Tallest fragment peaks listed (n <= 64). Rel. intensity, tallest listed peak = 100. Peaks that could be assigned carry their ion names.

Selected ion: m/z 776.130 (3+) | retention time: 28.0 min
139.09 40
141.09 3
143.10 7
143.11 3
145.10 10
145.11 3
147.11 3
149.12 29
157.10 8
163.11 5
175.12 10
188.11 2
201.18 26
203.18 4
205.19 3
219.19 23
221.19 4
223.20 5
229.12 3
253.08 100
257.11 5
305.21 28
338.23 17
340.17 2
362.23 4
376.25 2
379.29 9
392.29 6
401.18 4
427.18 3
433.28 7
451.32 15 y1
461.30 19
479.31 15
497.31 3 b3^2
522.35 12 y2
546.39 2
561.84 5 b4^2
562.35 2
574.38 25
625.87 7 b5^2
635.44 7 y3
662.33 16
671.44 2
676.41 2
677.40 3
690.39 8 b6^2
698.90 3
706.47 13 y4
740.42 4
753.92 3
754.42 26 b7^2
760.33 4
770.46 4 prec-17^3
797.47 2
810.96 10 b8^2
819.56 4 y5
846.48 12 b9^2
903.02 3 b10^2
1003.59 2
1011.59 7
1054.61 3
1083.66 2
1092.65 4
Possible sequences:
1. [+304.2054]-QK[+304.2054]QEQEQIALAK[+304.2054] | 99%
Monoisotopic mass: 2325.3784 Da; Intensity explained: 21%; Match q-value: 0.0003; Protein: Putative ribosome-binding protein 1-like isoform X11 (C7M84_012482, A0A423UA04); Position in protein: 39-50; Species: Penaeus vannamei; Neutral mass: 2325.368 Da

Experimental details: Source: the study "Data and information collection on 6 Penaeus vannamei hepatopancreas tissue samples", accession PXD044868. The sample material stems from Penaeus vannamei. Conditions of this sample: material: hepatopancreas; treatment: white spot syndrome virus infection; time: 12 h post infection. The peptides come from proteins digested with trypsin. Measurements were performed with Q Exactive HF as the instrument.